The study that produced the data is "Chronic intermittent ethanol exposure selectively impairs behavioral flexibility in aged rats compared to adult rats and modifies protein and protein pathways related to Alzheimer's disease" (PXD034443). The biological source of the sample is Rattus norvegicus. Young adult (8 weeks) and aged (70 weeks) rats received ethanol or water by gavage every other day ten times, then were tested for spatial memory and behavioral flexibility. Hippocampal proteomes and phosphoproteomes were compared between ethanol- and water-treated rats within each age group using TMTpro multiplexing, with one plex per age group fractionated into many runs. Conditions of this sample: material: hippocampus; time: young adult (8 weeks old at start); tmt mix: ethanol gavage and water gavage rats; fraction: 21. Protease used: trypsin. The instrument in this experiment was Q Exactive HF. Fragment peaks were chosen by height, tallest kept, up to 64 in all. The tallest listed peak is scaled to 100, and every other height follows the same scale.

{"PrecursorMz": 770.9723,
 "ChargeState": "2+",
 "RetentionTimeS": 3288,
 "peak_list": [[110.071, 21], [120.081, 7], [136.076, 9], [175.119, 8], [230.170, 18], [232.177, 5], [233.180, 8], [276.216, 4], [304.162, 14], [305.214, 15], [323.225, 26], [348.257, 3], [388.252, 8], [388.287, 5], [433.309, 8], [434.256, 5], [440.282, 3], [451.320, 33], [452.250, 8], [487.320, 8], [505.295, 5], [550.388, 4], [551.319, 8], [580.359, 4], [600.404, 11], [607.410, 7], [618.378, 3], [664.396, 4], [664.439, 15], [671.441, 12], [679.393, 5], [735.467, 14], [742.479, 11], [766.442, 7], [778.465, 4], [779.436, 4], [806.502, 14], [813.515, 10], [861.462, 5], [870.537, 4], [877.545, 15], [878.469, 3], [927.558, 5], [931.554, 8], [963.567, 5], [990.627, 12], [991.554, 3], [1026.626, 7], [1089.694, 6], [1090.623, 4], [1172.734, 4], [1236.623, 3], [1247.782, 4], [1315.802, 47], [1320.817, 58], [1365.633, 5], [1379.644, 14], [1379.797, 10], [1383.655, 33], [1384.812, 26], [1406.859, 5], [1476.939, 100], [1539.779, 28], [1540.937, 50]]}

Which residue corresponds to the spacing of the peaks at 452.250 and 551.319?
The difference is 99.069, which corresponds to valine (V), residue mass 99.068.

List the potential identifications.
[TMTpro]-M[Oxidation]VLAAAGGVK[TMTpro]
Confidence: 0.99

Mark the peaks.
1540.94: parent
451.32: y(1)
305.21: tag ion
877.55: y(7)
735.47: y(5)
806.50: y(6)
671.44: b(4)-CH4SO
990.63: y(8)
742.48: b(5)-CH4SO
600.40: b(3)-CH4SO
813.52: b(6)-CH4SO
433.31: y(1)-H2O
452.25: b(1)
551.32: b(2)
487.32: b(2)-CH4SO
1026.63: b(9)-CH4SO
607.41: y(3)
1089.69: y(9)
927.56: b(8)-CH4SO
963.57: a(8)
870.54: b(7)-CH4SO
550.39: y(2)
664.40: b(3)
1090.62: b(9)
991.55: b(8)

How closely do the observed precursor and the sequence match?
Since the calculated m/z is 770.9725, the error works out to -0.2 ppm.

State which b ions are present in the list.
b1, b2, b3, b8 and b9.

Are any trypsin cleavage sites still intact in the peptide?
None present.